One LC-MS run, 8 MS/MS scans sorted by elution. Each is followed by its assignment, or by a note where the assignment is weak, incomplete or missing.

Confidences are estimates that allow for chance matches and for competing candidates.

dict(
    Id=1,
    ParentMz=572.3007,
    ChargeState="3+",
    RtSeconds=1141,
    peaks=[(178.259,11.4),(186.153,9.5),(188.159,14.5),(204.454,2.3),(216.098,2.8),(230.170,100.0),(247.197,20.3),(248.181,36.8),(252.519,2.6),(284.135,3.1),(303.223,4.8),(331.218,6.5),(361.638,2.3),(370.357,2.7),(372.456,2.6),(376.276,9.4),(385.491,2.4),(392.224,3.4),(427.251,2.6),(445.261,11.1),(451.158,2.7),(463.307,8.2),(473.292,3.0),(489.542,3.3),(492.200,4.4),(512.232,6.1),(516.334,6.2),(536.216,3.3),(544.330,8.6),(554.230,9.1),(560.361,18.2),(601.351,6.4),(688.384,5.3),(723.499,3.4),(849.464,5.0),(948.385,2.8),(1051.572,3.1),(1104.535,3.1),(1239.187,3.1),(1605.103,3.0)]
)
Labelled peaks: 376.276 y1 +K(+229.16), 463.307 y2 +S, 560.361 y3 +P, 331.218 b1 +(+229.16)-T, 445.261 b2 +N, 544.330 b3 +V, 601.351 b4 +G, 688.384 b5 +S, 427.251 b2-H2O, 303.223 a1, 516.334 a3, 230.170 tag ion
Leading candidate: (+229.16)-TNVGSSGRS(+79.97)PSK(+229.16) [85%]; alternatively (+229.16)-TNVGSS(+79.97)GRSPSK(+229.16) [10%]

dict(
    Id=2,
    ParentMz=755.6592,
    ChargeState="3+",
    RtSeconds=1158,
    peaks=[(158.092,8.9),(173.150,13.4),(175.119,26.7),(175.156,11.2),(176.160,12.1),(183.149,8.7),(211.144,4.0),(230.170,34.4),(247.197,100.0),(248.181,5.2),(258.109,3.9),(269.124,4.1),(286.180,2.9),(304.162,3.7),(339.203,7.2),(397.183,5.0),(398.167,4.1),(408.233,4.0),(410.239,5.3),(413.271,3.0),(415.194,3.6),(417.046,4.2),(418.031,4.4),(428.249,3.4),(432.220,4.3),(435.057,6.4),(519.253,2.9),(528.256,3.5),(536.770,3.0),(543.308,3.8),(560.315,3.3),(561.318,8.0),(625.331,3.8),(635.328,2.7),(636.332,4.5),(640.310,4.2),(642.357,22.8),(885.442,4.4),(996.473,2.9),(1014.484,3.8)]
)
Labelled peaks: 175.119 y1 +R, 304.162 y2 +E, 432.220 y3 +Q, 642.357 y5 +PI, 885.442 y7 +NE, 1014.484 y8 +E, 158.092 y1-NH3, 415.194 y3-NH3, 625.331 y5-NH3, 996.473 y8-H2O, 339.203 internal PIQ, 230.170 tag ion
Leading candidate: (+229.16)-S(+79.97)RSRDS(+79.97)GDENEPIQER picked at isotope +1 [40%]; alternatively (+229.16)-SRS(+79.97)RDS(+79.97)GDENEPIQER picked at isotope +1 [30%]; alternatively (+229.16)-S(+79.97)RS(+79.97)RDSGDENEPIQER picked at isotope +1 [20%]

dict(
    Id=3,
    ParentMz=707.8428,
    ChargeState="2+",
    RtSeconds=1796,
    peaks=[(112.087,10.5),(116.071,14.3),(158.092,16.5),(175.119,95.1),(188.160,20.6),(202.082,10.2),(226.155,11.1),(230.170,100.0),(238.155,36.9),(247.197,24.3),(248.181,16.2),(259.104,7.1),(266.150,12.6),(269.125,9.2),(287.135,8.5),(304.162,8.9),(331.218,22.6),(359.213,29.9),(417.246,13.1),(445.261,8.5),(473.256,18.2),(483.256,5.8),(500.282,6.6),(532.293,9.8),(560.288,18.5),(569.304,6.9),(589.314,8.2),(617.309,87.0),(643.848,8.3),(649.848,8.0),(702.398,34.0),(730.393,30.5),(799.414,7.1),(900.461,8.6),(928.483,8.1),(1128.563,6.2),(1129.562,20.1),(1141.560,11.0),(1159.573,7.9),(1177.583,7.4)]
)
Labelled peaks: 175.119 y1 +R, 304.162 y2 +E, 417.246 y3 +L, 359.213 b1 +(+229.16)-E, 473.256 b2 +N, 560.288 b3 +S, 617.309 b4 +G, 730.393 b5 +I, 158.092 y1-NH3, 287.135 y2-NH3, 500.282 y4-H3PO4, 799.414 b6-H2O, 900.461 b7-H3PO4, 331.218 a1, 445.261 a2, 532.293 a3, 589.314 a4, 702.398 a5, 202.082 internal NS, 259.104 internal NSG, 112.087 immonium R-NH3, 230.170 tag ion
Leading candidate: (+229.16)-ENSGIST(+79.97)LER [90%]; alternatively (+229.16)-ENSGIS(+79.97)TLER [10%]

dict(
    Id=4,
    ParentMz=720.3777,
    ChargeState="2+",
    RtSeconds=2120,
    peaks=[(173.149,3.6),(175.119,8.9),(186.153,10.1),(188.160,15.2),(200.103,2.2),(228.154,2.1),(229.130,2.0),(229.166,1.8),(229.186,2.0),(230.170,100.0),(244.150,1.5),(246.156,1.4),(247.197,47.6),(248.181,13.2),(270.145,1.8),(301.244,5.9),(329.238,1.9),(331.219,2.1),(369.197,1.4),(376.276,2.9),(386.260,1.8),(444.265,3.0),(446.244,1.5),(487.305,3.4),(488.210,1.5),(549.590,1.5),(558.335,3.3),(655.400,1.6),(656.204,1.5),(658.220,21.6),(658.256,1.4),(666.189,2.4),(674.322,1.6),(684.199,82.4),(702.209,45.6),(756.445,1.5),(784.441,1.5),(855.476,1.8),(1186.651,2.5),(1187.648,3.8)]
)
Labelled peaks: 175.119 y1 +R, 246.156 y2 +A, 558.335 y5 +AQL, 329.238 b1 +(+229.16)-V, 386.260 b2 +G, 229.130 y2-NH3, 655.400 b5-H3PO4, 784.441 b6-H3PO4, 855.476 b7-H3PO4, 301.244 a1, 230.170 tag ion
Leading candidate: (+229.16)-VGT(+79.97)VSEAQLAR [50%]; alternatively (+229.16)-VGTVS(+79.97)EAQLAR [35%]

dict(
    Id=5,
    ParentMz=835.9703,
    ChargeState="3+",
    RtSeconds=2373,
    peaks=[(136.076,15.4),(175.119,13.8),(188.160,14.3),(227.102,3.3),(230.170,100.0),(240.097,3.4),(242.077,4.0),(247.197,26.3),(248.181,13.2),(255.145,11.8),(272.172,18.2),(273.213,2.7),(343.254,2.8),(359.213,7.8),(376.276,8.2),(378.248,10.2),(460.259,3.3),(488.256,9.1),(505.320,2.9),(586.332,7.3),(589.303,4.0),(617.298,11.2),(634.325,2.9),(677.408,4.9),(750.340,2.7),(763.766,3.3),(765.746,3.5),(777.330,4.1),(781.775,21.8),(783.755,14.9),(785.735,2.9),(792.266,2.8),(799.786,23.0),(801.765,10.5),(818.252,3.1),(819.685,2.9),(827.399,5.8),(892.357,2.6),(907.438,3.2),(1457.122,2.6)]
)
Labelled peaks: 175.119 y1 +R, 272.172 y2 +P, 586.332 y5 +SNI, 763.766 y13++, 359.213 b1 +(+229.16)-E, 488.256 b2 +E, 617.298 b3 +E, 777.330 b4 +C(+57.02), 892.357 b5 +D, 255.145 y2-NH3, 827.399 y8-H3PO4, 460.259 a2, 589.303 a3, 136.076 immonium Y, 230.170 tag ion
Leading candidate: (+229.16)-EEEC(+57.02)DSEGDGY(+79.97)GS(+79.97)DSNIPR picked at isotope +1 [50%]; alternatively (+229.16)-EEEC(+57.02)DS(+79.97)EGDGYGS(+79.97)DSNIPR picked at isotope +1 [40%]; alternatively (+229.16)-EEEC(+57.02)DS(+79.97)EGDGY(+79.97)GSDSNIPR picked at isotope +1 [5%]

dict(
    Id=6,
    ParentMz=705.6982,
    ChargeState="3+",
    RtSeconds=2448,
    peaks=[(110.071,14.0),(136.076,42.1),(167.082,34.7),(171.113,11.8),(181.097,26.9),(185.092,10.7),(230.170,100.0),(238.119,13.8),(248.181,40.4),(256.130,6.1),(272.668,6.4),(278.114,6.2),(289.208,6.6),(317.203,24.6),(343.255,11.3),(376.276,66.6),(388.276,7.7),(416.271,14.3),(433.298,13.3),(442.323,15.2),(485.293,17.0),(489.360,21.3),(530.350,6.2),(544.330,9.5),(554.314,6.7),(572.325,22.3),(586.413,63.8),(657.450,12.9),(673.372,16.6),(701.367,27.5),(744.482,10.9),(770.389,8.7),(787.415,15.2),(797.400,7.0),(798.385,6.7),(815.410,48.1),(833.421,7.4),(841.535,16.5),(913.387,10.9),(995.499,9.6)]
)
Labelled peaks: 376.276 y1 +K(+229.16), 489.360 y2 +L, 586.413 y3 +P, 657.450 y4 +A, 744.482 y5 +S, 841.535 y6 +P, 317.203 b1 +(+229.16)-S, 416.271 b2 +V, 913.387 b6, 485.293 b3-H3PO4, 572.325 b4-H3PO4, 701.367 b5-H3PO4, 815.410 b6-H3PO4, 289.208 a1, 388.276 a2, 167.082 internal PS-H2O, 185.092 internal PS, 238.119 internal PSA-H2O, 256.130 internal PSA, 136.076 immonium Y, 230.170 tag ion
Leading candidate: (+229.16)-SVS(+79.97)SENPTYPSAPLK(+229.16) [70%]; alternatively (+229.16)-SVSS(+79.97)ENPTYPSAPLK(+229.16) [30%]

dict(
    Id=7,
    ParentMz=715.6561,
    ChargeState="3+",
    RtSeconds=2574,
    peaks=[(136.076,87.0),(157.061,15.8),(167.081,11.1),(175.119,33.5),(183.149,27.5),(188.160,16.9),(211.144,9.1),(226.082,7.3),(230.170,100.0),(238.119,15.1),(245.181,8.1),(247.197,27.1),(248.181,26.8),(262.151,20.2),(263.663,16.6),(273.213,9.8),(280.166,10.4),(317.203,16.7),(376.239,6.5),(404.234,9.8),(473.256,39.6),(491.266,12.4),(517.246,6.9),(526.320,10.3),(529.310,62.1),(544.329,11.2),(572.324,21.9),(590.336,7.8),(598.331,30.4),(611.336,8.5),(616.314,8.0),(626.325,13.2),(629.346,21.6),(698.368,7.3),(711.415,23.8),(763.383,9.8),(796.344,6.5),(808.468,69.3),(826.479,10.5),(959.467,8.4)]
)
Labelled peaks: 175.119 y1 +R, 262.151 y2 +S, 529.310 y5 +PAV, 317.203 b1 +(+229.16)-S, 404.234 b2 +S, 491.266 b3 +S, 590.336 b4 +V, 598.331 y6-H3PO4, 711.415 y7-H3PO4, 808.468 y8-H3PO4, 473.256 b3-H2O, 572.324 b4-H2O, 629.346 b5-H2O, 796.344 b6-H2O, 376.239 a2, 183.149 internal PI-CO, 211.144 internal PI, 136.076 immonium Y, 230.170 tag ion
Leading candidate: (+229.16)-SSSVGS(+79.97)SSSYPIS(+79.97)PAVSR picked at isotope +1 [60%]; alternatively (+229.16)-SSSVGSS(+79.97)SSYPIS(+79.97)PAVSR picked at isotope +1 [15%]; alternatively (+229.16)-SSS(+79.97)VGSSSSYPIS(+79.97)PAVSR picked at isotope +1 [10%]; alternatively (+229.16)-SSSVGSSS(+79.97)SYPIS(+79.97)PAVSR picked at isotope +1 [5%]

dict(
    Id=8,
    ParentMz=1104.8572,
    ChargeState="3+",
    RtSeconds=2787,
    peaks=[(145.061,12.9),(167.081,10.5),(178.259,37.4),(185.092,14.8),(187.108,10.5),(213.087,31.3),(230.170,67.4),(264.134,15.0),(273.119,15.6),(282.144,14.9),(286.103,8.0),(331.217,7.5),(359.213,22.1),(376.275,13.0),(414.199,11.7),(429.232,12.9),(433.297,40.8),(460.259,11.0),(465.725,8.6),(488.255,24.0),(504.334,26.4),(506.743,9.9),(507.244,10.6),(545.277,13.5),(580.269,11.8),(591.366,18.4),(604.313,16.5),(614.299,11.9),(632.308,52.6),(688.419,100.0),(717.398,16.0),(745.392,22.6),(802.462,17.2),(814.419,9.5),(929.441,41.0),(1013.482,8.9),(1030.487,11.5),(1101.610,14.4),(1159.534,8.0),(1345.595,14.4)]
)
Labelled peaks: 376.275 y1 +K(+229.16), 433.297 y2 +G, 504.334 y3 +A, 591.366 y4 +S, 688.419 y5 +P, 802.462 y6 +N, 1101.610 y9 +PTT, 359.213 b1 +(+229.16)-E, 488.255 b2 +E, 545.277 b3 +G, 632.308 b4 +S, 745.392 b5 +L, 614.299 b4-H2O, 814.419 b6-H3PO4, 929.441 b7-H3PO4, 1030.487 b8-H3PO4, 1159.534 b9-H3PO4, 1345.595 b11-H3PO4, 331.217 a1, 460.259 a2, 604.313 a4, 717.398 a5, 145.061 internal GS, 167.081 internal PS-H2O, 185.092 internal PS, 187.108 internal VS, 213.087 internal PD, 273.119 internal SGQ, 414.199 internal PTTN, 230.170 tag ion
Leading candidate: (+229.16)-EEGSLS(+79.97)DTEADAVSGQLPDPTTNPSAGK(+229.16) picked at isotope +1 [85%]; alternatively (+229.16)-EEGSLSDT(+79.97)EADAVSGQLPDPTTNPSAGK(+229.16) picked at isotope +1 [10%]

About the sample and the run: The sample originates from Homo sapiens. The study asks how the orphan receptor GPR146 shapes protein abundance and phosphorylation signalling in human SGBS preadipocytes. Control and GPR146 knockdown cells (three replicates each) were multiplexed with TMT6plex and analysed as total proteome input and as TiO2-enriched phosphopeptides, each fractionated by high-pH reversed phase. Sample conditions: strain: SGBS; material: preadipocyte cells; extract: TiO2-enriched phosphopeptides; multiplexed conditions: control and GPR146 knockdown, 3 replicates each. Peptides were generated by digestion with trypsin. Fragmentation by HCD; spectra measured on Orbitrap Fusion Lumos.